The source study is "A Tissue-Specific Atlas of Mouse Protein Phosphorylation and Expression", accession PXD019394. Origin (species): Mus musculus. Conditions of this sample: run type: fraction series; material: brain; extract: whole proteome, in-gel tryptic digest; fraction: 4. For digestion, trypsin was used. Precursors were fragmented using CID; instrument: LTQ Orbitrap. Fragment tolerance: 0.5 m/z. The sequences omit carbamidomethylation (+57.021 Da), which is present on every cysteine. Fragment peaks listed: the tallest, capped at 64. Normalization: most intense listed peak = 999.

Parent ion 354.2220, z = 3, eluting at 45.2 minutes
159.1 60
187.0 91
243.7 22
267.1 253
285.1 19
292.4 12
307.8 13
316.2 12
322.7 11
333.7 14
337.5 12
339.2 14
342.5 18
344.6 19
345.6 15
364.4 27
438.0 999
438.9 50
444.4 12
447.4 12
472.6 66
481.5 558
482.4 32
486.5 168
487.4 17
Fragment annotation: 159.1 -> a2, 187.0 -> b2, 364.4 -> y6 2+, 438.0 -> y7 2+, 472.6 -> y8-H2O 2+, 481.5 -> y8 2+, 486.5 -> y4, 487.4 -> y4 isotope
Best candidate: VSFLKPLTR
Reliability: very strong, 99%
Other candidates: none found
Modified residues: none
Elemental formula: C50H85N13O12
Precursor error: +0.1 ppm
Bonds covered: 4 of 8
Source protein: Protein phosphatase 1 regulatory subunit 29 (Elfn2, Q68FM6)
Protein's organism: Mus musculus
Precursor neutral mass: 1059.644 Da
Residues the ladder does not order: L4-K5, P6-R9